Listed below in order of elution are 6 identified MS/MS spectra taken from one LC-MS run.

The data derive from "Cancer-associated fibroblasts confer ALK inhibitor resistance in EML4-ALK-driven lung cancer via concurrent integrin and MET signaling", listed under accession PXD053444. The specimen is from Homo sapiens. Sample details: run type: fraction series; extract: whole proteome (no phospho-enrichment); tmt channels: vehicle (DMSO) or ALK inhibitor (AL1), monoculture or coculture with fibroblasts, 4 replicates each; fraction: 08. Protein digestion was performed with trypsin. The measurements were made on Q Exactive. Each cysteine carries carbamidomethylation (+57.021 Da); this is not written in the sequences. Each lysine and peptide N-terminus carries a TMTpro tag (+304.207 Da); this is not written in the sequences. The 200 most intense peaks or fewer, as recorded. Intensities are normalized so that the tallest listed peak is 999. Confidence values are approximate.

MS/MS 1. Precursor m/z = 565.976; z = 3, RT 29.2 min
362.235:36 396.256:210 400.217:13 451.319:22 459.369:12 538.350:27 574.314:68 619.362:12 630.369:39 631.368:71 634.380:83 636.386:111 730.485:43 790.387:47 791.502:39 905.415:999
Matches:
- GPDTDDPRSK: 99%
Share of listed intensity explained: 79%
Species: Homo sapiens
Neutral mass: 1694.906 Da
Fragment annotation: 905.415 b6; 396.256 y4(2+); 574.314 b3; 790.387 b5; 791.502 y4; 362.235 b1; 538.350 y2; 451.319 y1

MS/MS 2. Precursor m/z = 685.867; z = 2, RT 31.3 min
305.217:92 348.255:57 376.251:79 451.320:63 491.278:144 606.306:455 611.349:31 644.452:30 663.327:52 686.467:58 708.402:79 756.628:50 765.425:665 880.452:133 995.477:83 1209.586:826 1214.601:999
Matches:
- ADDGPCK: 99%
Share of listed intensity explained: 47%
Species: Homo sapiens
Neutral mass: 1369.719 Da
Fragment annotation: 765.425 y4; 606.306 b3; 491.278 b2; 880.452 y5; 995.477 y6; 376.251 b1; 708.402 y3; 451.320 y1; 348.255 a1; 663.327 b4; 611.349 y2

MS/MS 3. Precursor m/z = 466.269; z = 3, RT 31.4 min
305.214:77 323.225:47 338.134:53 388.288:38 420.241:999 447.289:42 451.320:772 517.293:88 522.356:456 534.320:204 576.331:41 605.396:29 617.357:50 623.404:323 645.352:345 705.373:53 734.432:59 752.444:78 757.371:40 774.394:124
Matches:
- DPQETAK: 99%
Share of listed intensity explained: 88%
Species: Homo sapiens
Neutral mass: 1395.785 Da
Fragment annotation: 420.241 b1; 451.320 y1; 522.356 y2; 645.352 b3; 623.404 y3; 774.394 b4; 517.293 b2; 752.444 y4; 305.214 cleaved tag; 734.432 y4-18; 617.357 a3; 757.371 b4-17; 605.396 y3-18

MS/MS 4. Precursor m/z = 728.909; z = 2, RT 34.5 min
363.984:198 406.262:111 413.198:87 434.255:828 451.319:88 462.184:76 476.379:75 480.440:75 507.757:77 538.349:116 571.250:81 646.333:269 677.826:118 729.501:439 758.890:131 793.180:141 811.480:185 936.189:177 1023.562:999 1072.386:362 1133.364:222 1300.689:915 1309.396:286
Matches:
- EPDSSVSK: 95%
Share of listed intensity explained: 43%
Species: Homo sapiens
Neutral mass: 1455.803 Da
Fragment annotation: 1023.562 y7; 434.255 b1; 646.333 b3; 811.480 y5; 538.349 y2; 406.262 a1; 451.319 y1

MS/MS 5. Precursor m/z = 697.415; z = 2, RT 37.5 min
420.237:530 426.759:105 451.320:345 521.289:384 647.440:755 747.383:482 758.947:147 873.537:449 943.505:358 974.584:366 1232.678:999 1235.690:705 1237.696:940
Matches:
- DTPEPVK: 98%
Share of listed intensity explained: 56%
Species: Homo sapiens
Neutral mass: 1392.815 Da
Fragment annotation: 647.440 y3; 420.237 b1; 747.383 b4; 873.537 y5; 521.289 b2; 974.584 y6; 943.505 b6; 451.320 y1

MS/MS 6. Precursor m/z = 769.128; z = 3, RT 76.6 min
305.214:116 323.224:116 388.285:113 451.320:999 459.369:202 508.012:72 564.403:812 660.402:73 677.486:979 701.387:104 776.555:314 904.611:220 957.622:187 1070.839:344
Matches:
- RTTSDYFLLQVLLK: 90%
Share of listed intensity explained: 76%
Species: Homo sapiens
Neutral mass: 2304.362 Da
Fragment annotation: 451.320 y1; 677.486 y3; 564.403 y2; 776.555 y4; 904.611 y5; 305.214 cleaved tag; 701.387 b9(2+)